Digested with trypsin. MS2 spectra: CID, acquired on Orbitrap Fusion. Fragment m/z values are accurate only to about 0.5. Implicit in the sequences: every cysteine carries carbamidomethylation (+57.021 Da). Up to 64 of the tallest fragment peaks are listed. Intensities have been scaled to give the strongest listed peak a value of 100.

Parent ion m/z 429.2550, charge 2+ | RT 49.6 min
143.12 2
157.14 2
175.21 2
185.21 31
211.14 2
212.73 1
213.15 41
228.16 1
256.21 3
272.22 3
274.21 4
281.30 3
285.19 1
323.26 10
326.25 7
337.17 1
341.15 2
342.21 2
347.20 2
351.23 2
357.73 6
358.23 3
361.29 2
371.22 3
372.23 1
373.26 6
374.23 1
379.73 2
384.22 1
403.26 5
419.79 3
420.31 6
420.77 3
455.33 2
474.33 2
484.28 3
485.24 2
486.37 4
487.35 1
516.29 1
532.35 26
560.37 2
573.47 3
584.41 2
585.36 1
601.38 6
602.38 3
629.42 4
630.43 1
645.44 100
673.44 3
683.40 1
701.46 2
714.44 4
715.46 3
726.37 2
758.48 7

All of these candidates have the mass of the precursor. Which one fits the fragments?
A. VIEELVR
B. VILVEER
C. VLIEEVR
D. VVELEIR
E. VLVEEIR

Candidate C, VLIEEVR. The b and y ion matches total 11 for A, 9 for B, 13 for C, 4 for D and 7 for E.

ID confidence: 0.98
Labelled peaks: y5 = 645.44, b2 = 213.15, a2 = 185.21, y4 = 532.35, y5++ = 323.26, y6 = 758.48, b3 = 326.25, precursor-H2O++ = 420.31, y3 = 403.26, y2 = 274.21, y2-H2O = 256.21, b4 = 455.33